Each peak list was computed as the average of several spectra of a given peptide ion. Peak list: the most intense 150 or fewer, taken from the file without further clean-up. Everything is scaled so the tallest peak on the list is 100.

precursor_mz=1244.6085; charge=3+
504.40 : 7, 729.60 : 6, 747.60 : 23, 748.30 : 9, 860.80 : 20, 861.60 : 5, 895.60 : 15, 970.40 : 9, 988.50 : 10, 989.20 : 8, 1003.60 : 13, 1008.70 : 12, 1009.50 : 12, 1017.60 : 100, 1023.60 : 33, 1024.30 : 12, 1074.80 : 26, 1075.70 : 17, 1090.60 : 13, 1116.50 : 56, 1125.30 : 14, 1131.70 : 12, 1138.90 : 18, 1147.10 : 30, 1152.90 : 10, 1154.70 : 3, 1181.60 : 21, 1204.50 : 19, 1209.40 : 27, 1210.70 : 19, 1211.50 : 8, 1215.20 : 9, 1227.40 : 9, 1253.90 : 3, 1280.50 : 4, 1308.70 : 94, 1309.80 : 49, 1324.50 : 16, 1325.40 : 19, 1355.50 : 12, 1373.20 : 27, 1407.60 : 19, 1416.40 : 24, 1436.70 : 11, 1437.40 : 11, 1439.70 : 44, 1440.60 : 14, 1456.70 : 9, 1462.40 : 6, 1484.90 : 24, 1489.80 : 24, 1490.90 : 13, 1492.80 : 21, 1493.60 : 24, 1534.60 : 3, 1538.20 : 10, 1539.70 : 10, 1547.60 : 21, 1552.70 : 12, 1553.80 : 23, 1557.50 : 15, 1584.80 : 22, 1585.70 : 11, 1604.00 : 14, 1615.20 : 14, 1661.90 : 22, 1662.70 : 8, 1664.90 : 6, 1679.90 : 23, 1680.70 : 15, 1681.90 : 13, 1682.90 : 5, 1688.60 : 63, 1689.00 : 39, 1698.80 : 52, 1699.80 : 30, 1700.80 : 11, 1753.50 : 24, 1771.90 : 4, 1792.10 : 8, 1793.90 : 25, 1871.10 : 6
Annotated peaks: 504.40: y(4) | 1023.60: y(8) | 1324.50: y(11) +DGE | 1439.70: y(12) +D | 1552.70: y(13) +L | 1017.60: y(17)^2 | 1074.80: y(18)^2 +N | 1308.70: y(22)^2 | 1416.40: y(24)^2 +SK | 1489.80: y(25)^2 +M[Oxidation] | 1547.60: y(26)^2 +D | 1604.00: y(27)^2 +I | 1131.70: y(29)^3 +AD | 1753.50: y(30)^2 +L | 988.50: b(9) | 1116.50: b(10) +K | 1456.70: b(13) +PEN | 1584.80: b(14) +Q | 1698.80: b(15) +N | 1090.60: b(19)^2 | 1147.10: b(20)^2 +L | 1204.50: b(21)^2 +D | 1355.50: b(24)^2 +DGE | 1436.70: b(25)^2 +Y | 1493.60: b(26)^2 +I | 1615.20: b(28)^2 +EN | 1688.60: b(29)^2 +F | 1534.60: y(13)-18 | 1538.20: y(26)-18^2 | 970.40: b(9)-18 | 1440.60: y(12) iso1 | 1585.70: b(14) iso1 | 1699.80: b(15) iso1
Peptide matches:
- IILADIDM[Oxidation]SKPENQNPQQQLDDGEYIENFPIK [near certain]
Monoisotopic mass: 3730.8036 Da
Explained intensity: 55%
Cleavages seen: 19 of 31
Organism: Schizosaccharomyces pombe
Residues the ladder does not order: A4-D5, P11-N13, P16-Q19, D22-E24, E27-N28, P30-K32

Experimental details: The sample under study is from Schizosaccharomyces pombe. Fragmented by CID. Expect fragment mass errors of up to 0.5 m/z.